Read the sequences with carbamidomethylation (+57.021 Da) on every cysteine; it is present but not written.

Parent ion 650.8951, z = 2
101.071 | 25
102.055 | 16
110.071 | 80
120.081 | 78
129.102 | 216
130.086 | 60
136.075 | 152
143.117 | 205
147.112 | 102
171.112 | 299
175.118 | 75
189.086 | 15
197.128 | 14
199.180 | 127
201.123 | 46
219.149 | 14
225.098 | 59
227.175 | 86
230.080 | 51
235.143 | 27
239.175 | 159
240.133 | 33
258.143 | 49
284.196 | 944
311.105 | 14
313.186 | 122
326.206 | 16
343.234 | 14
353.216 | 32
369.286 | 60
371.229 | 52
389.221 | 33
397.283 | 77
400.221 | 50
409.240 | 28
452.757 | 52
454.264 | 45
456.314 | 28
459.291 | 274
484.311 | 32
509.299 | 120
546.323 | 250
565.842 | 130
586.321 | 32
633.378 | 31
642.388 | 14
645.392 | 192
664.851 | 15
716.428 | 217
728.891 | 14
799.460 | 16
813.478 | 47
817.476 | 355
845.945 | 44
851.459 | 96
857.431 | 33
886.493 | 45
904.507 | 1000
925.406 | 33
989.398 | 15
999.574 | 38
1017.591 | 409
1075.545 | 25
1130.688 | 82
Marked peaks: 147.112 -> y1 | 459.291 -> y4 | 546.323 -> y5 | 645.392 -> y6 | 716.428 -> y7 | 817.476 -> y8 | 409.240 -> y8^2 | 904.507 -> y9 | 452.757 -> y9^2 | 1017.591 -> y10 | 509.299 -> y10^2 | 565.842 -> y11^2 | 171.112 -> b2 | 284.196 -> b3 | 397.283 -> b4 | 484.311 -> b5 | 129.102 -> y1-H2O | 130.086 -> y1-NH3 | 799.460 -> y8-H2O | 886.493 -> y9-H2O | 999.574 -> y10-H2O | 143.117 -> a2 | 369.286 -> a4 | 456.314 -> a5 | 189.086 -> internal-ST | 199.180 -> internal-LL-CO | 201.123 -> internal-LS | 227.175 -> internal-LL | 240.133 -> internal-AVS-H2O | 258.143 -> internal-AVS | 313.186 -> internal-PSK | 400.221 -> internal-SPSK
Suggested sequence: GLLLSTAVSPSKK - high, 99%
Calculated mass: 1299.7762 Da | Error: -0.4 ppm | Bonds covered: 9 of 12 | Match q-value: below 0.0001 | Source protein: Chitinase (A0A7M7QHC3) | Protein positions: 1139-1151 | Species: Nasonia vitripennis | Precursor neutral mass: 1299.776 Da | Order not shown by the fragments: G1-L2, P10-K12

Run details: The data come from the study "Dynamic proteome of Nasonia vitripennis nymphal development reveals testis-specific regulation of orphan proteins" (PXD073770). Sampled organism(s): Nasonia vitripennis. The proteins underwent trypsin digestion. The mass spectrometer used for acquisition was Q Exactive HF.